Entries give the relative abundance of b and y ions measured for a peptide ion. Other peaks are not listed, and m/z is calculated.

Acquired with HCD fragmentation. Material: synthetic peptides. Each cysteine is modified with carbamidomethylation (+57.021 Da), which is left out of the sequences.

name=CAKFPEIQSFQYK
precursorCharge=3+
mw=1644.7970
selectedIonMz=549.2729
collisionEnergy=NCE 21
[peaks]
	147.11=0.05 <y1>
	232.08=0.05 <b2>
	302.65=0.03 <b5^2>
	310.18=0.11 <y2>
	336.67=0.03 <y5^2>
	360.17=0.04 <b3>
	367.17=0.37 <b6^2>
	400.70=0.26 <y6^2>
	423.71=0.46 <b7^2>
	438.23=0.06 <y3>
	457.24=0.20 <y7^2>
	487.74=0.44 <b8^2>
	507.24=0.09 <b4>
	521.76=0.02 <y8^2>
	531.26=0.11 <b9^2>
	570.29=0.04 <y9^2>
	585.30=0.21 <y4>
	604.29=0.01 <b5>
	643.82=0.03 <y10^2>
	668.82=0.03 <b11^2>
	672.34=1.00 <y5>
	707.87=0.13 <y11^2>
	733.33=0.82 <b6>
	743.39=0.03 <y12^2>
	750.35=0.02 <b12^2>
	800.39=0.74 <y6>
	846.42=0.27 <b7>
	913.48=0.14 <y7>
	974.48=0.01 <b8>
	1042.52=0.01 <y8>

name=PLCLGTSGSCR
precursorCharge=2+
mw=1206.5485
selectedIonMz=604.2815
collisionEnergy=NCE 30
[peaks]
	175.12=0.07 <y1>
	211.14=0.36 <b2>
	335.15=0.01 <y2>
	371.17=0.56 <b3>
	479.20=0.09 <y4>
	484.26=0.08 <b4>
	499.21=0.10 <y9^2>
	541.28=0.03 <b5>
	555.76=0.04 <y10^2>
	566.24=0.16 <y5>
	667.28=0.18 <y6>
	724.30=0.97 <y7>
	837.39=0.56 <y8>
	997.42=1.00 <y9>
	1110.50=0.20 <y10>

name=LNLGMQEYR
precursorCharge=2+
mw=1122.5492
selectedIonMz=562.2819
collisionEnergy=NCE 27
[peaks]
	175.12=0.26 <y1>
	228.13=0.88 <b2>
	338.18=0.12 <y2>
	341.22=0.09 <b3>
	363.67=0.02 <y5^2>
	398.24=0.02 <b4>
	448.72=0.38 <y7^2>
	467.22=0.13 <y3>
	529.28=0.02 <b5>
	595.28=0.32 <y4>
	726.32=0.27 <y5>
	783.35=1.00 <y6>
	896.43=0.72 <y7>
	1010.47=0.21 <y8>

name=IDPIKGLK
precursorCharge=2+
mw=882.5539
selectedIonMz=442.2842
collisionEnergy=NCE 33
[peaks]
	147.11=0.12 <y1>
	229.12=0.26 <b2>
	260.20=0.02 <y2>
	317.22=0.22 <y3>
	326.17=0.04 <b3>
	328.23=0.76 <y6^2>
	385.74=0.10 <y7^2>
	445.31=0.36 <y4>
	558.40=0.18 <y5>
	624.37=0.05 <b6>
	655.45=1.00 <y6>
	770.48=0.22 <y7>

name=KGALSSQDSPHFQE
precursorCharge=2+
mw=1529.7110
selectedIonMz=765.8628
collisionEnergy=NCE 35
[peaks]
	148.06=0.04 <y1>
	186.12=0.10 <b2>
	257.16=0.21 <b3>
	370.24=0.35 <b4>
	394.20=0.05 <b8^2>
	423.19=0.17 <y3>
	437.72=0.11 <b9^2>
	457.28=0.13 <b5>
	486.24=0.06 <b10^2>
	544.31=0.06 <b6>
	554.77=1.00 <b11^2>
	560.25=0.32 <y4>
	628.31=0.18 <b12^2>
	657.30=0.47 <y5>
	672.37=0.07 <b7>
	692.34=0.18 <b13^2>
	744.33=0.13 <y6>
	787.39=0.34 <b8>
	859.36=0.10 <y7>
	874.43=0.57 <b9>
	971.48=0.16 <b10>
	987.42=0.03 <y8>
	1074.45=0.15 <y9>
	1108.54=0.24 <b11>
	1161.48=0.24 <y10>
	1255.61=0.10 <b12>
	1274.56=0.10 <y11>
	1402.62=0.06 <y13>

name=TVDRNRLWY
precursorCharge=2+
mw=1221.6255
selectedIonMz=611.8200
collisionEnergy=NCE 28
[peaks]
	182.08=0.20 <y1>
	201.12=0.11 <b2>
	368.16=0.12 <y2>
	371.70=0.26 <b6^2>
	428.24=0.12 <b7^2>
	454.25=1.00 <y6^2>
	472.25=0.05 <b4>
	511.76=0.10 <y7^2>
	521.28=0.40 <b8^2>
	561.30=0.05 <y8^2>
	586.29=0.04 <b5>
	637.35=0.02 <y4>
	742.40=0.02 <b6>
	751.39=0.10 <y5>

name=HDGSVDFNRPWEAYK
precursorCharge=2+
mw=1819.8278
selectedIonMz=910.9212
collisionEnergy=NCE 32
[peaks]
	147.11=0.25 <y1>
	310.18=0.32 <y2>
	381.21=0.35 <y3>
	510.26=0.22 <y4>
	514.73=0.49 <b9^2>
	563.26=0.28 <b10^2>
	656.30=0.10 <b11^2>
	720.82=0.36 <b12^2>
	756.34=0.21 <b13^2>
	793.39=0.26 <y6>
	837.87=0.03 <b14^2>
	1028.45=1.00 <b9>
	1311.59=0.15 <b11>
	1440.63=0.31 <b12>
	1511.67=0.15 <b13>
	1674.73=0.04 <b14>